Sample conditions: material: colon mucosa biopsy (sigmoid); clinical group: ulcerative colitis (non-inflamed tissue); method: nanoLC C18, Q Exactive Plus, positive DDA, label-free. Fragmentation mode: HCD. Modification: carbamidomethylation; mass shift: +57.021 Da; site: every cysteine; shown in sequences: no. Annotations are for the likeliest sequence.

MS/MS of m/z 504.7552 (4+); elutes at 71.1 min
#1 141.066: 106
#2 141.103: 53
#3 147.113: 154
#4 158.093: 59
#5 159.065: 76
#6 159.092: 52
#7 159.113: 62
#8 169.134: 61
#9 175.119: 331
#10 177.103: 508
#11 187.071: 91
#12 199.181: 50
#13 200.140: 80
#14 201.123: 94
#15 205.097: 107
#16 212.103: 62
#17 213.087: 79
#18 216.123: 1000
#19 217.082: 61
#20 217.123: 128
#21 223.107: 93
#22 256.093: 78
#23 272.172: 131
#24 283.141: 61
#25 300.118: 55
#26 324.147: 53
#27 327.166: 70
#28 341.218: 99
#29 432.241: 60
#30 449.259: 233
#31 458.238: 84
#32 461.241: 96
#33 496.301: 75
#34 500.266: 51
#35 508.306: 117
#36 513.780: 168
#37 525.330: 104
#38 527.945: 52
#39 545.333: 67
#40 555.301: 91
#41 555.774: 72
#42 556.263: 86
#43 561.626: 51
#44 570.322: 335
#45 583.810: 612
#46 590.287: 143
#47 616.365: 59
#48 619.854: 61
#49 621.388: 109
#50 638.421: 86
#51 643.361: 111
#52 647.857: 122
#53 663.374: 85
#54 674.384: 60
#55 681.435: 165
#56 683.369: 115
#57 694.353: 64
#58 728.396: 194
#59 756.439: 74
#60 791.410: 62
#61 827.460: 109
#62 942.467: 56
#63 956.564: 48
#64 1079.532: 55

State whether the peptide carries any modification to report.
No, none to report.

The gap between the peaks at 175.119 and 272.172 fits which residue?
Gap 97.053: proline (P), residue mass 97.053.

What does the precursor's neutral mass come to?
2014.992 Da, where the mass equals 4 times (m/z − 1.00728).

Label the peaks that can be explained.
175.119 y(1), 272.172 y(2), 525.330 y(4), 449.259 y(8) 2+, 555.301 y(10) 2+, 583.810 y(11) 2+, 647.857 y(12) 2+, 432.241 y(12) 3+, 683.369 y(13) 2+, 791.410 y(15) 2+, 527.945 y(15) 3+, 561.626 y(16) 3+, 205.097 b(2), 158.093 y(1)-NH3, 508.306 y(4)-NH3, 621.388 y(5)-NH3, 177.103 a(2)

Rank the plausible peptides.
GFETSEAKGPDGMALPRPR, confident